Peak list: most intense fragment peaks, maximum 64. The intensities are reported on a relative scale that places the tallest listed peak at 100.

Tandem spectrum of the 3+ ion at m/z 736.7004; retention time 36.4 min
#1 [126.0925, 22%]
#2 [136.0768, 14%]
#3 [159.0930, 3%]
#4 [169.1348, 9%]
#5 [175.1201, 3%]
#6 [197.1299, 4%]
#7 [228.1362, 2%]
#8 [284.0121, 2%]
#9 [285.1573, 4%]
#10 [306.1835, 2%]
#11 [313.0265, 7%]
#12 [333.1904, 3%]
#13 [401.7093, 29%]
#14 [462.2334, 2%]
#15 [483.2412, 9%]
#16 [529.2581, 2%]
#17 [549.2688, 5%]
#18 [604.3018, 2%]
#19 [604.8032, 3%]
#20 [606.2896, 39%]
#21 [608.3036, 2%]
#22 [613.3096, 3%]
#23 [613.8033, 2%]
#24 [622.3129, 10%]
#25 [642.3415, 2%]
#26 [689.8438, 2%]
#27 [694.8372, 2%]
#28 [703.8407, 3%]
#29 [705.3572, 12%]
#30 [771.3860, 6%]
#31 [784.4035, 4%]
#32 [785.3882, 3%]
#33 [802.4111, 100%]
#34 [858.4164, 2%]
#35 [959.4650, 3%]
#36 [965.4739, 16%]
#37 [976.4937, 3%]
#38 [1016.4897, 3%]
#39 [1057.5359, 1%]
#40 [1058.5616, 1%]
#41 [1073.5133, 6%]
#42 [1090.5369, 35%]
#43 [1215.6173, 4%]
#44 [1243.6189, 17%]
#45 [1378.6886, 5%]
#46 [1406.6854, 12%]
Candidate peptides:
- WADRLESTGGK(ac)YPVGSESAR: 99%
Mods: acetylation on K11
Theoretical neutral mass: 2207.0607 Da
Precursor error: +8.4 ppm
Explained intensity: 86%
Protein: Activity-regulated cytoskeleton-associated protein (ARC, Q7LC44)
Residues: 126-145
Observed mass: 2207.079 Da
Peaks accounted for:
126.0925: imm(K(ac)-NH3)
136.0768: imm(Y)
159.0930: imm(W)
169.1348: int(PV-CO)
175.1201: y1
197.1299: int(PV)
228.1362: int(GK(ac))
285.1573: int(GGK(ac))
333.1904: y3
401.7093: y8++
462.2334: y4
483.2412: y9++
529.2581: b4
549.2688: y5
606.2896: y6
613.3096: b11-H2O++
613.8033: b11-NH3++
622.3129: b11++
642.3415: b5
694.8372: b12-H2O++
703.8407: b12++
705.3572: y7
771.3860: b6
784.4035: y8-H2O
785.3882: y8-NH3
802.4111: y8
858.4164: b7
959.4650: b8
965.4739: y9
1016.4897: b9
1073.5133: b10
1215.6173: a11
1243.6189: b11
1378.6886: a12
1406.6854: b12

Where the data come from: The sample derives from Homo sapiens. Protease: trypsin. For these spectra the fragmentation method was HCD.